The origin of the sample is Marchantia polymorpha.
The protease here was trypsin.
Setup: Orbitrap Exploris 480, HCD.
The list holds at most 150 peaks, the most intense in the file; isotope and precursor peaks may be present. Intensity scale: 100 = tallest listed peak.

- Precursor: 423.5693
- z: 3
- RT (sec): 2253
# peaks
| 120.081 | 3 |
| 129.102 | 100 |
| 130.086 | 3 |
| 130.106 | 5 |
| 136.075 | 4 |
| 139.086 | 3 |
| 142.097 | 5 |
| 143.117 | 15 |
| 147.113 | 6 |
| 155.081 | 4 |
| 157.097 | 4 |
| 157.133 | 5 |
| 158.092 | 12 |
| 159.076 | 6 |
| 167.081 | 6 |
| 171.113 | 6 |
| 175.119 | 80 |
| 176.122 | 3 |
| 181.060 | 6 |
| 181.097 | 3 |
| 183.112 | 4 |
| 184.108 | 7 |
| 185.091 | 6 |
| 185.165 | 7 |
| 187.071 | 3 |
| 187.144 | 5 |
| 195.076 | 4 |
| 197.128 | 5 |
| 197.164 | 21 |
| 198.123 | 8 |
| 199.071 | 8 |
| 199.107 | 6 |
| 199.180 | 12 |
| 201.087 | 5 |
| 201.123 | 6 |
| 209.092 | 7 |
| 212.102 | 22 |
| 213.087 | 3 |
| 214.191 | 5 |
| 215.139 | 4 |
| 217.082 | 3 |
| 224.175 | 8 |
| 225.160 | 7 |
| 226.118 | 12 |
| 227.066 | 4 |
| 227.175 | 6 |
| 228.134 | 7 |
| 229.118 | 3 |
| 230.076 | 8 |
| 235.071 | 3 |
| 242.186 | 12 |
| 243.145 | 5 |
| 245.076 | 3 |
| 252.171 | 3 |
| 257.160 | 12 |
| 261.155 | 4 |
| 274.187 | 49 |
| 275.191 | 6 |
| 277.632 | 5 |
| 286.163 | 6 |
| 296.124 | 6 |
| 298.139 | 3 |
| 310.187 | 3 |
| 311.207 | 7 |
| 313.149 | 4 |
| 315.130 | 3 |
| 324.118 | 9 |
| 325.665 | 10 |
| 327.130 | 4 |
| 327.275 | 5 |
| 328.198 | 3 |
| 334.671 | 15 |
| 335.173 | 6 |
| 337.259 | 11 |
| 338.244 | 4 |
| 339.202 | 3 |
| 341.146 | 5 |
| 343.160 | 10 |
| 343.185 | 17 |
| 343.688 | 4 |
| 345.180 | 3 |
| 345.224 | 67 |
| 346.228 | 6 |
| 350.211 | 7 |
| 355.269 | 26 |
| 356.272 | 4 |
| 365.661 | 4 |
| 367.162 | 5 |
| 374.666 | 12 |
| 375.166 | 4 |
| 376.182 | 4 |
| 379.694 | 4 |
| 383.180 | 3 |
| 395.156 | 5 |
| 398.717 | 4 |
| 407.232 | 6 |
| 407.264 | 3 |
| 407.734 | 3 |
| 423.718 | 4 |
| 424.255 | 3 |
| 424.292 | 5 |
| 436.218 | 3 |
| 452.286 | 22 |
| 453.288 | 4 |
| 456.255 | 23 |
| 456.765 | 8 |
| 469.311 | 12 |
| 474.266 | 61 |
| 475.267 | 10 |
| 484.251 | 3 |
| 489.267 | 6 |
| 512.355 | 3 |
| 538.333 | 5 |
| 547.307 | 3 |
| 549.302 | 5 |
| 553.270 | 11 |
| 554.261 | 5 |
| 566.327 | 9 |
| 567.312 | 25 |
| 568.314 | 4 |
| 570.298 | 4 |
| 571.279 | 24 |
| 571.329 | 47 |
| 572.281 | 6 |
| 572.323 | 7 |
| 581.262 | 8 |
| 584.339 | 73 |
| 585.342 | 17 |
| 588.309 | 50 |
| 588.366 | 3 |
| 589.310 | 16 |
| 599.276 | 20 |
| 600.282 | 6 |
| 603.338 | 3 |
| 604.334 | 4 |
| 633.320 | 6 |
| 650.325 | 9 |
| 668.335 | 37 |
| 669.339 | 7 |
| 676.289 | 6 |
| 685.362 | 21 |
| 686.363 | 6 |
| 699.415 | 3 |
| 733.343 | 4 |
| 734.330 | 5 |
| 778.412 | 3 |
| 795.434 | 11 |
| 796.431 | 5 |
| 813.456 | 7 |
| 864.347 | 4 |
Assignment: KLINDPNEAVR - 99%
PTMs: none | Calculated mass: 1267.6884 Da | Bond coverage: 9 of 10 | Taxon: Marchantia polymorpha
What each peak is:
143.117	int(AV-CO)
158.092	y1-NH3
171.113	int(AV)
175.119	y1
176.122	y1 isotope
184.108	int(PN-CO)
185.091	int(DP-CO)
199.180	int(LI-CO)
201.087	int(EA)
212.102	int(PN)
213.087	int(DP)
214.191	a2
224.175	b2-H2O
225.160	b2-NH3
227.175	int(LI)
228.134	int(IN)
230.076	int(ND)
242.186	b2
257.160	y2-NH3
274.187	y2
275.191	y2 isotope
315.130	int(NEA)
327.130	int(NDP)
327.275	a3
328.198	y3-NH3
334.671	y6-NH3++
335.173	y6-NH3++ isotope
337.259	b3-H2O
338.244	b3-NH3
341.146	int(PNE)
343.160	int(IND)
343.185	y6++
343.688	y6++ isotope
345.224	y3
346.228	y3 isotope
355.269	b3
356.272	b3 isotope
452.286	b4-NH3
453.288	b4-NH3 isotope
456.255	y4-H2O
469.311	b4
474.266	y4
475.267	y4 isotope
566.327	b5-H2O
567.312	b5-NH3
568.314	b5-NH3 isotope
570.298	y5-H2O
571.279	y5-NH3
572.281	y5-NH3 isotope
584.339	b5
585.342	b5 isotope
588.309	y5
589.310	y5 isotope
668.335	y6-NH3
669.339	y6-NH3 isotope
685.362	y6
686.363	y6 isotope
778.412	b7-NH3
795.434	b7
796.431	b7 isotope